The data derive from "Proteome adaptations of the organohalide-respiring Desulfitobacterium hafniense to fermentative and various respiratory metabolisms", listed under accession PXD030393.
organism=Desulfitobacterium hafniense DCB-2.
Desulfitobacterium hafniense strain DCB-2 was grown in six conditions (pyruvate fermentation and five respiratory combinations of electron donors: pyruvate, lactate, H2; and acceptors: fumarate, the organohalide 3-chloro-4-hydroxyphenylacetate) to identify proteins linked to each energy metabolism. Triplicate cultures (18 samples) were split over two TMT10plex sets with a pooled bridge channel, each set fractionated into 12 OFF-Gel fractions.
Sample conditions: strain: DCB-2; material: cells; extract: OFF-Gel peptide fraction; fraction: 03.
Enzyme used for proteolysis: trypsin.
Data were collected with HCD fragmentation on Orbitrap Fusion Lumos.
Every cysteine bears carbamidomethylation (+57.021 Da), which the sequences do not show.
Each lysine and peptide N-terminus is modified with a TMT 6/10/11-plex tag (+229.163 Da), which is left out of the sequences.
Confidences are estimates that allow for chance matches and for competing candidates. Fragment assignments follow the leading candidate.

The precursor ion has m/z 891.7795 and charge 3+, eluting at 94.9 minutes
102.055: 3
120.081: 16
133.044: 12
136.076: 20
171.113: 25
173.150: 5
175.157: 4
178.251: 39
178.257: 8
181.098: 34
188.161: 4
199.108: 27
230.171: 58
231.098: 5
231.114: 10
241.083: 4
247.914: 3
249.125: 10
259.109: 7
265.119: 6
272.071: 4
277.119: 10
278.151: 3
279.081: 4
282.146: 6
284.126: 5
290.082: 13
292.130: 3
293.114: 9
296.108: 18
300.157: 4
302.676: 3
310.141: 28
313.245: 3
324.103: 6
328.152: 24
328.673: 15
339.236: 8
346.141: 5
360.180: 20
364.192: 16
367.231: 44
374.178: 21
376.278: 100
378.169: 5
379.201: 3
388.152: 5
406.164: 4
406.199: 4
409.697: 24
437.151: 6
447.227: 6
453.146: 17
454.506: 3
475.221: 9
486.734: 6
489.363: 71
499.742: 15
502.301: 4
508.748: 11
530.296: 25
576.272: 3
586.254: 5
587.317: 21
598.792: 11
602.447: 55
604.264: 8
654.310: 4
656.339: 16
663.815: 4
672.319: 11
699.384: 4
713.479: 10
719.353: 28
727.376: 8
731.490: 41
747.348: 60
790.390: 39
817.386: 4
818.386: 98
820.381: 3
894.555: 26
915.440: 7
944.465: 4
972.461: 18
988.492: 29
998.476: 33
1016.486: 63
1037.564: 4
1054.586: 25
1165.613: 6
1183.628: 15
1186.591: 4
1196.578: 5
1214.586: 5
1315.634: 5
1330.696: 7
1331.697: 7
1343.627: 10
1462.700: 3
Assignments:
mz,ion
376.278,y1
818.386,b5
489.363,y2
1016.486,b7
747.348,b4
230.171,tag ion
602.447,y3
367.231,b1
731.490,y4
790.390,a5
181.098,int. PT-18
998.476,b7-18
988.492,a7
719.353,a4
310.141,int. PTE-18
199.108,int. PT
894.555,y5
171.113,int. PT-28
1054.586,y6
530.296,b2
409.697,b5^2+
328.152,int. PTE
587.317,b3
374.178,b4^2+
136.076,Imm-Y
296.108,int. CY-28
453.146,int. ECY
120.081,Imm-F
499.742,b7-18^2+
1183.628,y7
290.082,int. EC
133.044,Imm-C(cam)
672.319,b10^2+
508.748,b7^2+
598.792,b9-18^2+
1343.627,b10
713.479,y4-18
277.119,int. EF
249.125,int. EF-28
475.221,int. PTEF
293.114,int. YE
339.236,a1
604.264,int. PTEFE
1331.697,y8 isotope
1330.696,y8
259.109,int. EF-18
915.440,b6
282.146,int. TPT-18
324.103,int. CY
1165.613,y7-18
437.151,int. FEC
265.119,int. YE-28
388.152,int. EFE-18
1315.634,a10
1196.578,b9-18
231.098,int. TE
1214.586,b9
378.169,int. TEF
502.301,a2
406.164,int. EFE
1186.591,a9
1037.564,y6-17
272.071,int. EC-18
406.199,int. YEL
300.157,int. TPT
102.055,Imm-E
Peptide: HYGCAPTPTEFECYELLK, probability 99%
Modifications: only the fixed ones; Explained intensity: 84%; Cleavages seen: 16 of 17; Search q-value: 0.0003; Protein: Metal dependent phosphohydrolase (Dhaf_3139, B8G0A1); Location: 208-225; Organism: Desulfitobacterium hafniense; Neutral mass: 2672.317 Da